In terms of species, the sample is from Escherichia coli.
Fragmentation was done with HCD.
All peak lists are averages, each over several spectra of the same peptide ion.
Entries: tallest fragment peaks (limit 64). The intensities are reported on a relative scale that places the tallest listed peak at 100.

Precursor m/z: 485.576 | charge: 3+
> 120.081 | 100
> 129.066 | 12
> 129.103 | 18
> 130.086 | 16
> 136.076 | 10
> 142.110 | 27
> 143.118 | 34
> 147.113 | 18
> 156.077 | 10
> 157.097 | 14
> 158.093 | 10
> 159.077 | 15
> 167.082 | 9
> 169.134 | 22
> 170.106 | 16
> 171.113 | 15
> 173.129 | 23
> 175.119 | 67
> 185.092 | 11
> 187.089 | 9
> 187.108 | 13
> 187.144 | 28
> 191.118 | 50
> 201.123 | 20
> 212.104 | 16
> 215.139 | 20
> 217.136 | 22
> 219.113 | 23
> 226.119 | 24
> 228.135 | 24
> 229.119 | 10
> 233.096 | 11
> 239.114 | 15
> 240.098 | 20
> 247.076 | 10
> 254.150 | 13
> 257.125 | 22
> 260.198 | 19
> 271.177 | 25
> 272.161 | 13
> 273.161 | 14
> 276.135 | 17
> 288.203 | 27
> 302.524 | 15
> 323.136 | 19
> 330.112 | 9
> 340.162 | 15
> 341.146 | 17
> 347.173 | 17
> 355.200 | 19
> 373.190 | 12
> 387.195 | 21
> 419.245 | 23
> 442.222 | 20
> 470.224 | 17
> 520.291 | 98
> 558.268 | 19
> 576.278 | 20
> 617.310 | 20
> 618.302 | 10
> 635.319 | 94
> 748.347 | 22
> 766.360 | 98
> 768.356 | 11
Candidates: {"AFQQTIMDTMIR": "confident"}
PTMs: none
Formula: C62H103N17O19S2
Matched intensity: 54%
Backbone bonds with an ion: 9 of 11
Organism: Escherichia coli
Fragment ions:
120.081,F immonium
520.291,y4
766.360,y6
635.319,y5
175.119,y1
191.118,a2
187.144,internal TI-28
288.203,y2
271.177,y2-17
419.245,y3
219.113,b2
748.347,y6-18
257.125,internal QQ
617.310,y5-18
215.139,internal TI
576.278,b5
558.268,b5-18
276.135,internal FQ
347.173,b3
233.096,internal TM
247.076,internal MD
158.093,y1-17